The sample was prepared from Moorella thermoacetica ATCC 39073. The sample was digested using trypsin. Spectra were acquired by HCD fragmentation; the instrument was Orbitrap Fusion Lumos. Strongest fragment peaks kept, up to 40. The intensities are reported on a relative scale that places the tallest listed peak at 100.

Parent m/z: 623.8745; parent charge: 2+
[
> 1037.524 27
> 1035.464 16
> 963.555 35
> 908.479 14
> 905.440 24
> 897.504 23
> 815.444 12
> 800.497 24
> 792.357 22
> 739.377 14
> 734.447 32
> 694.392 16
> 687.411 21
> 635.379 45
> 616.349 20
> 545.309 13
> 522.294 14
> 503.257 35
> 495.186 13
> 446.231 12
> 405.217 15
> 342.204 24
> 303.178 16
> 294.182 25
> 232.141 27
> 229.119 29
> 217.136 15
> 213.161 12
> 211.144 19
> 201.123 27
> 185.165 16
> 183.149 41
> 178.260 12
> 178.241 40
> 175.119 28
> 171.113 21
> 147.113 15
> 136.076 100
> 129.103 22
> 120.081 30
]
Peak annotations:
y1: 147.11
y6: 687.41
y7: 800.50
y8: 963.56
b2: 171.11
y1-H2O: 129.10
int. DIL: 342.20
imm. Y: 136.08
Match: VAIYLADILQK
Confidence: 99%
Modifications: none
Elemental formula: C59H99N13O16
Calculated monoisotopic mass: 1245.7333 Da
Matched intensity: 27%
Cleavages seen: 5 of 10
Measured neutral mass: 1245.734 Da